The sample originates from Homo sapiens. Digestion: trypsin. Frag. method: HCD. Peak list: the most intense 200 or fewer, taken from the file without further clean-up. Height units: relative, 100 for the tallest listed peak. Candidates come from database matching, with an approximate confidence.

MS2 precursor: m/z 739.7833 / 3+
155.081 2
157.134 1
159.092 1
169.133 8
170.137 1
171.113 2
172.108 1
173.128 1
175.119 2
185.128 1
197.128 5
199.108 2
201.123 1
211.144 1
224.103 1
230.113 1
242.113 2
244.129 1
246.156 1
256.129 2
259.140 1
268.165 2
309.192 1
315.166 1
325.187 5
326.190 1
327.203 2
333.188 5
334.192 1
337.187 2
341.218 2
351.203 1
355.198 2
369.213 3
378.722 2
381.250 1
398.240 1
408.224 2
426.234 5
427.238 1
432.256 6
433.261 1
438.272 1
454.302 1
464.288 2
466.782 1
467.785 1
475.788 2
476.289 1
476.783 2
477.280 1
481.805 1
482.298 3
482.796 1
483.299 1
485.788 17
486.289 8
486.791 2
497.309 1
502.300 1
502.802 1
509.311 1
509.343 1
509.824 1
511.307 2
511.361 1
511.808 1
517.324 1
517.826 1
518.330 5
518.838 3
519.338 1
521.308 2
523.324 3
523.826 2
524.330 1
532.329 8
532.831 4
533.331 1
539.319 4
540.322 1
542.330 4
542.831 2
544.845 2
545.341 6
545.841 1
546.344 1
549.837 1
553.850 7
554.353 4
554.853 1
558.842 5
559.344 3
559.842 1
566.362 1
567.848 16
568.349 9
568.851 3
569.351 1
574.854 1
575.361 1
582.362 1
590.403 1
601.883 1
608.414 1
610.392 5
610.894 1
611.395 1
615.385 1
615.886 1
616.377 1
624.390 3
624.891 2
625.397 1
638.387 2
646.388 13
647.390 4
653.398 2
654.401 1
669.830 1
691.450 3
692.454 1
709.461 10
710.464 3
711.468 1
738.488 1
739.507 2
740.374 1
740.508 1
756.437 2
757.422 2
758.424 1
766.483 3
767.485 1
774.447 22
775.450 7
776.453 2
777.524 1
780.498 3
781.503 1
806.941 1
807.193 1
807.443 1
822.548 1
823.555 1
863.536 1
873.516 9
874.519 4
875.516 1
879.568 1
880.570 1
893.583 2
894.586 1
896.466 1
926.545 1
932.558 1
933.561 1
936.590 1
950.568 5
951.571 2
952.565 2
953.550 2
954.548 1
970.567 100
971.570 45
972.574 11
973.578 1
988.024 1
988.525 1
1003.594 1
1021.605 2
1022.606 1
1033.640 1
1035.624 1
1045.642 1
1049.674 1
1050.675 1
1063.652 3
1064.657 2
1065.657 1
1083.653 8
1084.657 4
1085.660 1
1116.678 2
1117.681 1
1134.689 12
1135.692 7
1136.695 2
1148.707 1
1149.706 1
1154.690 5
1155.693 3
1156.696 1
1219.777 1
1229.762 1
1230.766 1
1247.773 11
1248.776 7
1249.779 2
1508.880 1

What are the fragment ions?
175.119 y1+, 246.156 y2+, 333.188 y3+, 432.256 y4+, 545.341 y5+, 646.388 y6+, 774.447 y7+, 873.516 y8+, 970.567 y9+, 485.788 y9++, 1083.653 y10+, 542.330 y10++, 1154.690 y11+, 1508.880 y15+, 199.108 b2+, 256.129 b3+, 369.213 b4+, 482.298 b5+, 610.392 b6+, 709.461 b7+, 863.536 b9+, 950.568 b10+, 475.788 b10++, 1063.652 b11+, 532.329 b11++, 1134.689 b12+, 567.848 b12++, 1247.773 b13+, 624.390 b13++, 756.437 y7-H2O+, 757.422 y7-NH3+, 378.722 y7-H2O++, 953.550 y9-NH3+, 476.783 y9-H2O++, 351.203 b4-H2O+, 464.288 b5-H2O+, 691.450 b7-H2O+, 932.558 b10-H2O+, 466.782 b10-H2O++, 1045.642 b11-H2O+, 523.324 b11-H2O++, 1116.678 b12-H2O+, 558.842 b12-H2O++, 1229.762 b13-H2O+, 615.385 b13-H2O++, 171.113 a2+, 341.218 a4+, 454.302 a5+, 1219.777 a13+, 155.081 internal-PG, 157.134 internal-IA-CO, 169.133 internal-VP-CO, 173.128 internal-SI-CO, 185.128 internal-IA, 197.128 internal-VP, 201.123 internal-SI, 211.144 internal-LP, 224.103 internal-PGS-H2O, 230.113 internal-QT, 242.113 internal-PGS, 268.165 internal-PGL, 325.187 internal-PVQ, 355.198 internal-PGSI, 381.250 internal-PGLL, 426.234 internal-PVQT, 438.272 internal-LPVQ, 509.343 internal-PGLLK, 539.319 internal-PVQTL, 608.414 internal-PGLLKV, 638.387 internal-PVQTLV, 170.137 internal-VP-CO isotope, 326.190 internal-PVQ isotope, 334.192 y3+ isotope, 427.238 internal-PVQT isotope, 433.261 y4+ isotope, 476.289 b10++ isotope, 483.299 b5+ isotope, 486.289 y9++ isotope, 486.791 y9++ 2nd isotope, 523.826 b11-H2O++ isotope, 524.330 b11-H2O++ 2nd isotope, 532.831 b11++ isotope, 533.331 b11++ 2nd isotope, 540.322 internal-PVQTL isotope, 542.831 y10++ isotope, 546.344 y5+ isotope, 559.344 b12-H2O++ isotope, 559.842 b12-H2O++ 2nd isotope, 568.349 b12++ isotope, 568.851 b12++ 2nd isotope, 569.351 b12++ 3rd isotope, 611.395 b6+ isotope, 615.886 b13-H2O++ isotope, 624.891 b13++ isotope, 625.397 b13++ 2nd isotope, 647.390 y6+ isotope, 692.454 b7-H2O+ isotope, 710.464 b7+ isotope, 711.468 b7+ 2nd isotope, 758.424 y7-NH3+ isotope, 775.450 y7+ isotope, 776.453 y7+ 2nd isotope, 874.519 y8+ isotope, 875.516 y8+ 2nd isotope, 933.561 b10-H2O+ isotope, 951.571 b10+ isotope, 954.548 y9-NH3+ isotope, 971.570 y9+ isotope, 972.574 y9+ 2nd isotope, 973.578 y9+ 3rd isotope, 1064.657 b11+ isotope, 1065.657 b11+ 2nd isotope, 1084.657 y10+ isotope, 1085.660 y10+ 2nd isotope, 1117.681 b12-H2O+ isotope, 1135.692 b12+ isotope, 1136.695 b12+ 2nd isotope, 1155.693 y11+ isotope, 1156.696 y11+ 2nd isotope, 1230.766 b13-H2O+ isotope, 1248.776 b13+ isotope, 1249.779 b13+ 2nd isotope

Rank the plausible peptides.
TPGLLKVPGSIALPVQTLVSAR (confident, 99%)

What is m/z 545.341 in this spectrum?
m/z 545.341 is y5+: the last 5 residues (LVSAR), charge 1+.

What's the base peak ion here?
The ion observed at m/z 970.567 is y9+. It represents the last 9 residues (PVQTLVSAR), charge 1+.

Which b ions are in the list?
b2, b3, b4, b5, b6, b7, b9, b10, b11, b12 and b13.